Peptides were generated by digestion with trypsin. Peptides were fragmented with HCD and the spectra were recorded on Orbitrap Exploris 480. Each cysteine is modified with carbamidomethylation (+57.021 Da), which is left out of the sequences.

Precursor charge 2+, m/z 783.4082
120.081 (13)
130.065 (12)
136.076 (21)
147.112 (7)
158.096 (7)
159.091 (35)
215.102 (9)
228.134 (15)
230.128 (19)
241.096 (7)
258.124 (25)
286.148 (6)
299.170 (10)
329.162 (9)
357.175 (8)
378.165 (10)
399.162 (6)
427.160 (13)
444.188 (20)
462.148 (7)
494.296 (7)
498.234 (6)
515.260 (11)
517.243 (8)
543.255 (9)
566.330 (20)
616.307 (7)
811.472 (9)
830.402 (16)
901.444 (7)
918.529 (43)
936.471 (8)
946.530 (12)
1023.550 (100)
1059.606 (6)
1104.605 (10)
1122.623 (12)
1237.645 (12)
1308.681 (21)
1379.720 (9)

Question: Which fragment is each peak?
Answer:
120.081 → immonium F
147.112 → y1
159.091 → immonium W
215.102 → internal-DV
230.128 → a2
258.124 → b2
329.162 → b3
357.175 → internal-AADV
444.188 → b4
494.296 → y4
515.260 → a5
543.255 → b5
811.472 → y7
1023.550 → y9
1104.605 → y10-18
1122.623 → y10
1237.645 → y11
1308.681 → y12
1379.720 → y13

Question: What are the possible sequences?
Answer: WAADVPDGFIFSLK
Match confidence: very strong

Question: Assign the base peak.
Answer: That peak, m/z 1023.550, is y9: the last 9 residues (PDGFIFSLK), charge 1+.

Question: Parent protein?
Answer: DUF72 domain-containing protein (RL2396, Q1MGN3, Rhizobium johnstonii), residues 62 to 75 (shared; other genes: 16).

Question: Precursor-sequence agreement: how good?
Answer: The m/z should be 783.4036 in theory, so the error is +5.9 ppm.

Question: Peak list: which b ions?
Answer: b2, b3, b4 and b5.